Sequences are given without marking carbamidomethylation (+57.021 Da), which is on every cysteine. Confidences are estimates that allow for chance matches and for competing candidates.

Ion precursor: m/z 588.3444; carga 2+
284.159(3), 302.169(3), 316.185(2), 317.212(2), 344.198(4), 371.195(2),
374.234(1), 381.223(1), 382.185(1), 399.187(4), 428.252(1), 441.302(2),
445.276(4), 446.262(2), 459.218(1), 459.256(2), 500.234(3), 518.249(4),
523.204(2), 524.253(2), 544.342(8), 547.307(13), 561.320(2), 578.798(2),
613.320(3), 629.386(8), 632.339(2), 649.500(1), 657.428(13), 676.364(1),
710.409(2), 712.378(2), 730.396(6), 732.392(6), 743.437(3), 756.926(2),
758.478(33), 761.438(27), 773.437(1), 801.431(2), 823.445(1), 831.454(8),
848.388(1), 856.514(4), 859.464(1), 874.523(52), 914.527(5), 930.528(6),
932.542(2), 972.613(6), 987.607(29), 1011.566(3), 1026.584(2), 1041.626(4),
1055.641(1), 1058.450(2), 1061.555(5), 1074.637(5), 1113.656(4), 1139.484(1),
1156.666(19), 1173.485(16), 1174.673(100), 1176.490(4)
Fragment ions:
m/z 446.26: y4
m/z 547.31: y5 +T
m/z 761.44: y6 +K(hib)
m/z 381.22: y6^2
m/z 874.52: y7 +L
m/z 987.61: y8 +I
m/z 1074.64: y9 +S
m/z 302.17: b3 +TSI
m/z 629.39: b5 +LK(hib)
m/z 428.25: y4-18
m/z 856.51: y7-18
m/z 284.16: b3-18
m/z 1011.57: b9-18
Peptide call: TSILK(hib)TEGLK
Estimated probability: 90%
Mods: hydroxyisobutyrylation on K5; Molecular formula: C52H94N12O18; Calculated mass: 1174.6809 Da; Precursor mass error: -5.7 ppm; Backbone bonds with an ion: 6 of 9; Protein: Mitochondrial 2-oxoglutarate/malate carrier protein (Slc25a11, Q9CR62); Stretches of unproven order: E7-K10

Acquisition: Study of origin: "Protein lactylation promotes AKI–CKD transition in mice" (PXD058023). organism=Mus musculus. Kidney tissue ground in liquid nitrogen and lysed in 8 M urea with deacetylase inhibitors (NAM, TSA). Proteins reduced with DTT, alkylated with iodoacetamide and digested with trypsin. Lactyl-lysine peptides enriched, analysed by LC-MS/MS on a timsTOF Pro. Sample details: material: kidney. Enzyme used for proteolysis: trypsin. MS instrument: timsTOF Pro. Where isotope peaks gave a fragment's charge, it was converted to its singly charged m/z.